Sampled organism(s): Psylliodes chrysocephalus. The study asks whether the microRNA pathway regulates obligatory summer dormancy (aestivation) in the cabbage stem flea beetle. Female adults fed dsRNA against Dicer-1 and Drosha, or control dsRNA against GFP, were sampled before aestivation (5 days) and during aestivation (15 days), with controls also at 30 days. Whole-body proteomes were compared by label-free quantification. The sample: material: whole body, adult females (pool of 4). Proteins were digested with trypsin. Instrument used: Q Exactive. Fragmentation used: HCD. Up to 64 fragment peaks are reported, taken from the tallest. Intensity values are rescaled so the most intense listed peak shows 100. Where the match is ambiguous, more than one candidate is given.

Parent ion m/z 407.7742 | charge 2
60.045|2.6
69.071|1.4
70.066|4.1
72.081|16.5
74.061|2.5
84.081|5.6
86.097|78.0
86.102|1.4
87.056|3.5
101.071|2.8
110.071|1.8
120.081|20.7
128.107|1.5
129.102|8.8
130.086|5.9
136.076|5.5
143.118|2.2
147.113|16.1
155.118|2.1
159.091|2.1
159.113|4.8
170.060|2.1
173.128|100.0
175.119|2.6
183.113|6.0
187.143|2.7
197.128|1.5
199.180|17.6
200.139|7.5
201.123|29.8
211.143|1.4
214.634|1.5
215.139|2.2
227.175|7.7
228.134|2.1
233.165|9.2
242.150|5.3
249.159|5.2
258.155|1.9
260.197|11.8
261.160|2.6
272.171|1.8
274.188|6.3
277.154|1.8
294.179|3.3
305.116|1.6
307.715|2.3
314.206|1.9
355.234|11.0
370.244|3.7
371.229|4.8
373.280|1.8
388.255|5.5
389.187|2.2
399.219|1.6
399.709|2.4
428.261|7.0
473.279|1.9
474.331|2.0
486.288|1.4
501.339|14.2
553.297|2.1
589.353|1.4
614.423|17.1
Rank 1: SLIIQIK, 80% or SIIIQIK, 10% or SLLLQIK, 10%
Measured neutral mass: 813.534 Da
Fragment assignments (first sequence):
* 60.05 = a1
* 84.08 = immonium K-NH3
* 86.10 = immonium L/I
* 101.07 = immonium Q
* 129.10 = y1-H2O
* 130.09 = y1-NH3
* 147.11 = y1
* 173.13 = a2
* 183.11 = b2-H2O
* 199.18 = int. LI-CO
* 201.12 = b2
* 227.18 = int. LI
* 242.15 = int. IQ
* 260.20 = y2
* 307.72 = y5^2
* 314.21 = b3
* 355.23 = int. IIQ
* 370.24 = y3-H2O
* 371.23 = y3-NH3
* 388.26 = y3
* 501.34 = y4
* 614.42 = y5